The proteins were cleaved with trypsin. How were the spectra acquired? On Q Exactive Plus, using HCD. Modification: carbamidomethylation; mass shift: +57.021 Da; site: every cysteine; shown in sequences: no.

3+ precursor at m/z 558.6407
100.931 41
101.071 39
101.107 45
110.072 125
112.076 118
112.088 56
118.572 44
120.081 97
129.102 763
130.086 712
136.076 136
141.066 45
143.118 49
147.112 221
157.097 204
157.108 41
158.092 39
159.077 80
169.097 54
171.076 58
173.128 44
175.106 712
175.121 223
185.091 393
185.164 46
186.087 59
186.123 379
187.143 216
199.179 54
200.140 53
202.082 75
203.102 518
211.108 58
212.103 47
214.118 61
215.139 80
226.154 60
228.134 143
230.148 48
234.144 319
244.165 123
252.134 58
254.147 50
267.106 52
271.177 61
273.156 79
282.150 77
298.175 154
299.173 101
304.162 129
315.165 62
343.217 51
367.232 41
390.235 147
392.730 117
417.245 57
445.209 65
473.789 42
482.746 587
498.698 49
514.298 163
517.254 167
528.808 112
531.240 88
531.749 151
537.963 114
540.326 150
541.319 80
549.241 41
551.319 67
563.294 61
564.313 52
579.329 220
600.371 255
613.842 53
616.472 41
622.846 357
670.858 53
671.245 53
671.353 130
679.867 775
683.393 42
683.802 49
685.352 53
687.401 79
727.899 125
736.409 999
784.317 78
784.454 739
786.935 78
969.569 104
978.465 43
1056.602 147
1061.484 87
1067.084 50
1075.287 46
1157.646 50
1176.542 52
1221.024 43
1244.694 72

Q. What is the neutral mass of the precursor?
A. 1672.900 Da, from (m/z − 1.00728) × 3.

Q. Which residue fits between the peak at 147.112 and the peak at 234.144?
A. The match is serine (S): gap 87.032, residue mass 87.032.

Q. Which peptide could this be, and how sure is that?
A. TTLNSTSGKPSPLGVSK
Confidence: 0.99
Also possible: nothing close

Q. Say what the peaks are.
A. 147.112 -> y_1 | 234.144 -> y_2 | 390.235 -> y_4 | 600.371 -> y_6 | 687.401 -> y_7 | 784.454 -> y_8 | 392.730 -> y_8^2 | 969.569 -> y_10 | 1056.602 -> y_11 | 528.808 -> y_11^2 | 1157.646 -> y_12 | 579.329 -> y_12^2 | 1244.694 -> y_13 | 622.846 -> y_13^2 | 679.867 -> y_14^2 | 736.409 -> y_15^2 | 786.935 -> y_16^2 | 203.102 -> b_2 | 671.353 -> b_14^2 | 129.102 -> y_1-H2O | 130.086 -> y_1-NH3 | 613.842 -> y_13-H2O^2 | 670.858 -> y_14-H2O^2 | 727.899 -> y_15-NH3^2 | 185.091 -> b_2-H2O | 298.175 -> b_3-H2O | 175.106 -> a_2 | 157.097 -> int GV | 186.123 -> int GK | 187.143 -> int TL-CO | 200.140 -> int LN-CO | 202.082 -> int NS | 215.139 -> int TL | 226.154 -> int KP | 228.134 -> int LN | 273.156 -> int SGK | 315.165 -> int LNS | 367.232 -> int PLGV | 551.319 -> int PSPLGV | 101.107 -> immonium K

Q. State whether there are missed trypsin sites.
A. Missed cleavages: none.

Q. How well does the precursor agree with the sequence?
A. Error +0.4 ppm vs. calculated m/z 558.6405.

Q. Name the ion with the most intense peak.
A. What appears at m/z 736.409 is y_15^2, namely the last 15 residues (LNSTSGKPSPLGVSK), charge 2+.